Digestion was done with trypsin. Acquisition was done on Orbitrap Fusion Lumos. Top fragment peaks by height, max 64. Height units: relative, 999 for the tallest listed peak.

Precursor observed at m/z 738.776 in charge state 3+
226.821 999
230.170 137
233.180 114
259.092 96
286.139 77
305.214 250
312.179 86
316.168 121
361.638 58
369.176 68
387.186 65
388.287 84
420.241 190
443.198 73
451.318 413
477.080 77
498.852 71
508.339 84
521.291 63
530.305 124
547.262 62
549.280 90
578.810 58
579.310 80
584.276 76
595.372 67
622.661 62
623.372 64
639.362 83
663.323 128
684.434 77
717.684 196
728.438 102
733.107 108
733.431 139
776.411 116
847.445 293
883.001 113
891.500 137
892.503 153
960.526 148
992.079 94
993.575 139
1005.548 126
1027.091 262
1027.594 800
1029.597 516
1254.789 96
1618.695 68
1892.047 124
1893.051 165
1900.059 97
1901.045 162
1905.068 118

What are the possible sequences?
1. [TMTpro]-DENLALEELK[TMTpro]K[TMTpro] | 99%

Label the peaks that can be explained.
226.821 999 ?
230.170 137 ?
233.180 114 ?
259.092 96 ?
286.139 77 ?
305.214 250 cleaved tag
312.179 86 ?
316.168 121 ?
361.638 58 ?
369.176 68 ?
387.186 65 ?
388.287 84 ?
420.241 190 b1
443.198 73 ?
451.318 413 y1
477.080 77 ?
498.852 71 y3²⁺
508.339 84 ?
521.291 63 a2
530.305 124 ?
547.262 62 ?
549.280 90 b2
578.810 58 ?
579.310 80 ?
584.276 76 ?
595.372 67 ?
622.661 62 ?
623.372 64 ?
639.362 83 ?
663.323 128 b3
684.434 77 y6²⁺
717.684 196 ?
728.438 102 ?
733.107 108 precursor-NH3³⁺
733.431 139 ?
776.411 116 b4
847.445 293 b5
883.001 113 ?
891.500 137 ?
892.503 153 ?
960.526 148 b6
992.079 94 ?
993.575 139 ?
1005.548 126 ?
1027.091 262 ?
1027.594 800 ?
1029.597 516 ?
1254.789 96 y5
1618.695 68 ?
1892.047 124 ?
1893.051 165 ?
1900.059 97 ?
1901.045 162 ?
1905.068 118 ?

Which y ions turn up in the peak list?
y1, y3, y5 and y6.